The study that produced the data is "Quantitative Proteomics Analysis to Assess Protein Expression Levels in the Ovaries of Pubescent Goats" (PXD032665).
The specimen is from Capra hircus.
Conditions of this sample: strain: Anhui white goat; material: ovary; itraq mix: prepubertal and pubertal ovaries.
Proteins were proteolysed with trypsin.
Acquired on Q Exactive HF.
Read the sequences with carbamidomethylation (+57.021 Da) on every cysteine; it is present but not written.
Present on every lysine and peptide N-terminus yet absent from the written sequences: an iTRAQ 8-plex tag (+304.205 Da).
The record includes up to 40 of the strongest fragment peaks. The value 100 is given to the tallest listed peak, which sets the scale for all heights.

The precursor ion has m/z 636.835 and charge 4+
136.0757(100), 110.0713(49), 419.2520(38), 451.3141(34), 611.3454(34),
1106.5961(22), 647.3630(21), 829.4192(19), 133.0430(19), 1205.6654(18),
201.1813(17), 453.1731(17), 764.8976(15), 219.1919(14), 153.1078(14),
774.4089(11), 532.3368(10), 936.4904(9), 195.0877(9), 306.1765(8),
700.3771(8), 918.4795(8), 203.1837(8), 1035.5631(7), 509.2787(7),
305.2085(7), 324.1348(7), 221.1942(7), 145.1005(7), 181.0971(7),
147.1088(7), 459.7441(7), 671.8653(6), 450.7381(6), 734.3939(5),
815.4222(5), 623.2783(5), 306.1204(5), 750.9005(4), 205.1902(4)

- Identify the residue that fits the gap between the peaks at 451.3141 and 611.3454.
  Between the peaks lies a gap of 160.0313, matching cysteine (C) with carbamidomethylation, for which the residue mass is 160.0306.

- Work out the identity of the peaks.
  451.3141 [y1 +K]; 611.3454 [y2 +C]; 306.1765 [y2++]; 774.4089 [y3 +Y]; 419.2520 [b1 +N]; 532.3368 [b2 +L]; 647.3630 [b3 +D]; 734.3939 [b4 +S]; 936.4904 [b6 +TT]; 1035.5631 [b7 +V]; 1106.5961 [b8 +A]; 1205.6654 [b9 +V]; 671.8653 [b10++ +H]; 700.3771 [b11++ +G]; 764.8976 [b12++ +E]; 829.4192 [b13++ +E]; 918.4795 [b6-H2O]; 195.0877 [int. HG]; 453.1731 [int. HGEE]; 110.0713 [imm H]; 133.0430 [imm C(cam)]; 136.0757 [imm Y]

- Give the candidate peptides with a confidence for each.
  NLDSTTVAVHGEEIYCK
Chance of being right: 99%

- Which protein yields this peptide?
  Cysteine and glycine-rich protein 1 (CSRP1, A0A8C2R4C2), residues 90 to 106.

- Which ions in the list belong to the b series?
  b1, b2, b3, b4, b6, b7, b8, b9, b10, b11, b12 and b13.

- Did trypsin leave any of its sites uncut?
  None present.

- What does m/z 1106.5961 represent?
  At m/z 1106.5961 the ion is b8, which denotes the first 8 residues (NLDSTTVA), charge 1+.